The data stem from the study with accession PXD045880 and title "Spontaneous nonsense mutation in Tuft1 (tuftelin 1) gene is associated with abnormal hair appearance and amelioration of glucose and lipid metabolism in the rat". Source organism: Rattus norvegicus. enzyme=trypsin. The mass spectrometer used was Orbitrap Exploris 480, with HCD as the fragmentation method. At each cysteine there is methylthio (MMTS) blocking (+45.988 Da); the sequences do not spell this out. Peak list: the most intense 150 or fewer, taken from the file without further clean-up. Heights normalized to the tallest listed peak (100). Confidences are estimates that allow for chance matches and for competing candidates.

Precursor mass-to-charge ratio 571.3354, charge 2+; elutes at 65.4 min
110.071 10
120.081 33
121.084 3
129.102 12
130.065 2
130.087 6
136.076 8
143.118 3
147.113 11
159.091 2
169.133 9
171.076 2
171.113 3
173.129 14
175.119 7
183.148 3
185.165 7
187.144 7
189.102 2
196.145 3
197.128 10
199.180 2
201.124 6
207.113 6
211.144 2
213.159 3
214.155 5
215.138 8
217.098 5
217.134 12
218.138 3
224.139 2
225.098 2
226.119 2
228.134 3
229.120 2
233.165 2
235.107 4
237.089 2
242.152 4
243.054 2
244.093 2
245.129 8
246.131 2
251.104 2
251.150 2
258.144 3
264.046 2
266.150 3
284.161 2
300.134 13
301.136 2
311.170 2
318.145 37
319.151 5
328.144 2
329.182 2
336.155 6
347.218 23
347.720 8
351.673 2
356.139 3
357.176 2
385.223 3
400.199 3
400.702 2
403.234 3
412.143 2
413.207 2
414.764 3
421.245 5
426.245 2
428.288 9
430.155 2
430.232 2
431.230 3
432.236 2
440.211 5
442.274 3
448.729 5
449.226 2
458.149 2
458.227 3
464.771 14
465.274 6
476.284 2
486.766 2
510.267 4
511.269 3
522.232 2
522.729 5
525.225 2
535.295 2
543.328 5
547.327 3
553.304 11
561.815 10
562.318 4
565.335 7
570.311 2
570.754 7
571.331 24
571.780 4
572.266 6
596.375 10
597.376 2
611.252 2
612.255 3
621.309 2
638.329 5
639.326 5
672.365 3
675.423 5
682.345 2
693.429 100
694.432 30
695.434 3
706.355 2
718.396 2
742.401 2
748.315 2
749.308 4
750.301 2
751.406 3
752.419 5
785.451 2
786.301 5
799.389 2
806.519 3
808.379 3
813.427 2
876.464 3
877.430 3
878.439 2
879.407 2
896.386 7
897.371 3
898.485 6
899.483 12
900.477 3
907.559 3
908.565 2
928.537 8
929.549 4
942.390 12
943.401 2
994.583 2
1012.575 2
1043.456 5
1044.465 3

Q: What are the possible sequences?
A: FSTIPPAPLAK
Match confidence: 0.99

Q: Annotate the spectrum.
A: F immonium 120.081, F immonium iso1 121.084, y1-H2O 129.102, y1-NH3 130.087, y1 147.113, y2-NH3 201.124, a2 207.113, b2-H2O 217.098, b2 235.107, internal PPA 266.150, b3-H2O 318.145, b3-H2O iso1 319.151, b3 336.155, y7(2+) 347.218, y7(2+) iso1 347.720, y4 428.288, b4-H2O 431.230, b4-H2O iso1 432.236, internal PPAPL 476.284, internal PPAPLA 547.327, precursor(2+) 571.331, y6 596.375, y6 iso1 597.376, y7 693.429, y7 iso1 694.432, y7 iso2 695.434, y8 806.519, y9 907.559, y9 iso1 908.565, y10 994.583

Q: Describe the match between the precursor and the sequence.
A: Calculated m/z: 571.3344; error: +1.7 ppm.

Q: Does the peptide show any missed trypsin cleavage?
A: No missed sites.